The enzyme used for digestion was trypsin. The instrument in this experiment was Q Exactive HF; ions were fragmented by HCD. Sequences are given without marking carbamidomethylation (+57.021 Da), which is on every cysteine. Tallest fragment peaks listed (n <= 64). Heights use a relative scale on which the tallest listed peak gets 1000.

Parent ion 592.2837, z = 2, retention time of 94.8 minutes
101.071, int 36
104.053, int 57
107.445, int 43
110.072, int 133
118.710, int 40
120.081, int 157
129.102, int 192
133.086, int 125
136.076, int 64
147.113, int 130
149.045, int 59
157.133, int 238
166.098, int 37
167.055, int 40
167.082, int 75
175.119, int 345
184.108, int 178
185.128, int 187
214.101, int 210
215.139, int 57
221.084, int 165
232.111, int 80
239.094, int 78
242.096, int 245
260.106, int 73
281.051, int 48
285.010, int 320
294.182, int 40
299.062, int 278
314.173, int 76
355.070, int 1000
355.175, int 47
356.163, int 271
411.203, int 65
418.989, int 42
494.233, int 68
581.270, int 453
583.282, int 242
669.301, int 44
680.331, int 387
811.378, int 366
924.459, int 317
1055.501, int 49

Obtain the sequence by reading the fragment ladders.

The 2+ precursor at m/z 592.2837 corresponds to a neutral mass of 1182.553 Da.

With water plus a proton (19.018) as the starting point, the y ladder from the C-terminus reads:
y1 175.119: +156.101 = R
y? 494.233: +319.114 = residues not identified by this step
y? 581.270: +87.037 = S
y? 680.331: +99.061 = V
y? 811.378: +131.047 = M
y? 924.459: +113.081 = L/I
y? 1055.501: +131.042 = M
Interval from the last y ion to the full peptide (MH+): 128.06 = Q

So far the sequence reads QMLMVS(319.114 Da)R, with masses in place of the unread parts. Any L could be I.

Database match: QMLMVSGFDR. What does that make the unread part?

319.114: GFD, 319.117 by calculation
Whole peptide: calculated 1182.553 Da, measured 1182.553.

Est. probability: 99%
Fragment matches: 175.12 -> y1, 494.23 -> y4, 581.27 -> y5, 680.33 -> y6, 811.38 -> y7, 924.46 -> y8, 1055.50 -> y9, 260.11 -> b2, 242.10 -> b2-H2O, 355.18 -> b3-H2O, 356.16 -> b3-NH3, 101.07 -> a1, 232.11 -> a2, 583.28 -> precursor-H2O 2+, 104.05 -> immonium M, 120.08 -> immonium F